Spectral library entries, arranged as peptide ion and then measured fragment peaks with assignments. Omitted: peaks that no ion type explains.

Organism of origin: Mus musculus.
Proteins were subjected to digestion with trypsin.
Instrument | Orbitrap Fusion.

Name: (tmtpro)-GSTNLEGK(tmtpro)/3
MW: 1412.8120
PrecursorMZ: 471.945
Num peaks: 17
226.164 9 y1++
254.675 14 y2++
305.215 19 cleaved tag
362.237 20 b1+
421.273 7 a2+
431.258 17 b2-H2O+
449.269 38 b2+
451.321 18 y1+
508.343 68 y2+
522.321 6 a3+
532.307 28 b3-H2O+
550.318 27 b3+
619.376 10 y3-H2O+
636.365 25 a4+
637.385 23 y3+
646.350 11 b4-H2O+
664.360 100 b4+
Confidence: confident